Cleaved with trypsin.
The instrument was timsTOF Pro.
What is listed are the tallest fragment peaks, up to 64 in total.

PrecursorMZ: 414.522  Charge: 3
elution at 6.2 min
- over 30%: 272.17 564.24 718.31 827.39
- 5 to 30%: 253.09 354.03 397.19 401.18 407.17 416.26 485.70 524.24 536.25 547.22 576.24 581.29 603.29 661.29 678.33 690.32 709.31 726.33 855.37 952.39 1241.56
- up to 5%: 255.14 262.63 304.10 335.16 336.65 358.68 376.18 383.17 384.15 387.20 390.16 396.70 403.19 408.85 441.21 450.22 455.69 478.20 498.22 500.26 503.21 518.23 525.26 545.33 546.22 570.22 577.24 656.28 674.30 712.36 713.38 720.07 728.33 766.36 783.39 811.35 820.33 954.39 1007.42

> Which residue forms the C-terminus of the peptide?
R, arginine.

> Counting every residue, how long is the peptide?
It contains 10 residues.

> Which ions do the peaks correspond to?
718.31  b6
272.17  y2
564.24  b4
678.33  y6
401.18  b3
690.32  a6
485.70  b8²⁺
1241.56  prec
855.37  b7
407.17  PGHD internal
661.29  b5
253.09  HD internal
952.39  b8-H2O
383.17  b3-H2O
387.20  y3
376.18  y9³⁺
262.63  y4²⁺
546.22  b4-H2O
255.14  y2-NH3
408.85  prec-NH3³⁺
384.15  b3-NH3

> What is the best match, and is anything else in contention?
DERYPGHDPR
Reliability: 0.99